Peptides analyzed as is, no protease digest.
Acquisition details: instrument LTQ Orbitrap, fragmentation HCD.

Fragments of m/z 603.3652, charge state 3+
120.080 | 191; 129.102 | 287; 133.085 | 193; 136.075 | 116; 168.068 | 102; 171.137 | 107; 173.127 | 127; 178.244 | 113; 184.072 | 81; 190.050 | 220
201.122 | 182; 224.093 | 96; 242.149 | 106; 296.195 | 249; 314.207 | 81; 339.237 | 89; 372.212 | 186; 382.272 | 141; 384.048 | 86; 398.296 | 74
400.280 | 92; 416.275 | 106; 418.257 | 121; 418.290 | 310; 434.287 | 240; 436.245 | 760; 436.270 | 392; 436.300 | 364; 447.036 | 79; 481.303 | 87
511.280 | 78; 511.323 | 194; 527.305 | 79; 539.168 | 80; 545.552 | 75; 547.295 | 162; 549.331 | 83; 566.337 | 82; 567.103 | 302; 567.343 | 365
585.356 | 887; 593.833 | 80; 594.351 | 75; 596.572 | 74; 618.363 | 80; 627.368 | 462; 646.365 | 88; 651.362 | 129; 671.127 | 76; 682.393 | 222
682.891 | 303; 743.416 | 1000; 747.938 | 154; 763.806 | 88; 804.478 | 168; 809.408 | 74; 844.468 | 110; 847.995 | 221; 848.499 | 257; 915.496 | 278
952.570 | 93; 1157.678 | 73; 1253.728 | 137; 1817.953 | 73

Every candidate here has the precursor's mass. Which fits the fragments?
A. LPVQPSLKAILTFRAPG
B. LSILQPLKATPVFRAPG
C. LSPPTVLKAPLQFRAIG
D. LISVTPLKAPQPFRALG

B

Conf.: near certain
Fragment ions: 120.080: imm. F, 173.127: a2, 201.122: b2, 296.195: b3-H2O, 314.207: b3, 339.237: PLK internal, 372.212: y7^2, 511.323: PLKAT internal, 547.295: y5, 618.363: y12-H2O^2, 627.368: y12^2, 646.365: y6, 682.393: y13-H2O^2, 682.891: y13-H2O^2 13C, 743.416: y7, 747.938: y14^2, 804.478: y15^2, 844.468: y8, 847.995: y16^2, 848.499: y16^2 13C, 915.496: y9, 1253.728: y12